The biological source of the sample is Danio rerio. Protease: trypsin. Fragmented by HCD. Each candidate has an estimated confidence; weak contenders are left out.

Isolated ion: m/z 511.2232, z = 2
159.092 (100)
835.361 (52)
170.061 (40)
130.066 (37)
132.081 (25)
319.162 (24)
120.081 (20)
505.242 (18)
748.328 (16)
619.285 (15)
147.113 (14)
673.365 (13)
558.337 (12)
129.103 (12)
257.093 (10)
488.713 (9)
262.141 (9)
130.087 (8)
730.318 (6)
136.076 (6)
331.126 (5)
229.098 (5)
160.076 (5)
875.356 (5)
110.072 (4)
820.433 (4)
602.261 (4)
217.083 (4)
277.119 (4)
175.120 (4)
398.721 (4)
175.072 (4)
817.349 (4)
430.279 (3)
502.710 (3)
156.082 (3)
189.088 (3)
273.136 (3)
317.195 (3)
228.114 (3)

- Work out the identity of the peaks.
  129.103: y1-H2O
130.087: y1-NH3
147.113: y1
159.092: imm(W)
189.088: int SE-CO
217.083: int SE
262.141: y2
319.162: y3
331.126: int SEN
502.710: p-NH3++
505.242: y4
602.261: y5-NH3
619.285: y5
730.318: y6-H2O
748.328: y6
817.349: y7-H2O
835.361: y7

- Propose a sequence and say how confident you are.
  WSENWGDK
Assignment confidence: 99%